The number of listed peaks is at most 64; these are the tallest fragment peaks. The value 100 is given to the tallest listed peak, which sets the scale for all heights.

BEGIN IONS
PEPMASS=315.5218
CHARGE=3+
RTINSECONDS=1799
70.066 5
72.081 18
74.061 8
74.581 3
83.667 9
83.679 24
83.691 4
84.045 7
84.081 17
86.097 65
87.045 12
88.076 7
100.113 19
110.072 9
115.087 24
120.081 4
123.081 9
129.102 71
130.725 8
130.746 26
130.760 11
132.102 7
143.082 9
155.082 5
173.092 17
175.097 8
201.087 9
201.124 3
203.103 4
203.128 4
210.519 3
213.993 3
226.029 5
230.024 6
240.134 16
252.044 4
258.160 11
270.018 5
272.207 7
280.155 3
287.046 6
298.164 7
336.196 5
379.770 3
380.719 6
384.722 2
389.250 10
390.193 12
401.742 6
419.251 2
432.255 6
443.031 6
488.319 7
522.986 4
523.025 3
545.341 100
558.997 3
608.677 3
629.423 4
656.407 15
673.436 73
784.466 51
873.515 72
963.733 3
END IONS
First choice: AAEKGVRTL
Confidence: confident
Other contenders: none
Mods: none
Calculated mass: 943.5451 Da
Explained intensity: 57%
Bonds covered: 7 of 8
Protein match: Perilipin-3 (PLIN3, O60664)
Residues: 62-70
Protein's organism: Homo sapiens
Precursor neutral mass: 943.544 Da
Residues the ladder does not order: R7-T8
Matched peaks:
  545.341 y5
  673.436 y6
  873.515 y8
  86.097 imm. L/I
  784.466 y7-H2O
  115.087 a2
  72.081 imm. V
  173.092 int AE-CO
  84.081 imm. K-NH3
  656.407 y6-NH3
  389.250 y3
  201.087 int AE
  143.082 b2
  74.061 imm. T
  488.319 y4
  132.102 y1
  84.045 imm. E-H2O
  401.742 y7++

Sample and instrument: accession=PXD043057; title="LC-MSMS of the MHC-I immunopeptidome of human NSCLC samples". Material from Homo sapiens was analysed. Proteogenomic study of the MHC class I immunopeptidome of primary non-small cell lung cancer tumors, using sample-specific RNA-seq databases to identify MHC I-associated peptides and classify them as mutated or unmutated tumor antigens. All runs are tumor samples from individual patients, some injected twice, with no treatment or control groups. Sample details: material: lung tumor tissue; clinical group: non-small cell lung carcinoma; extract: MHC class I immunoprecipitation (W6/32), eluted peptides. Prep note: protease digestion skipped. Mass spectrometer: orbitrap.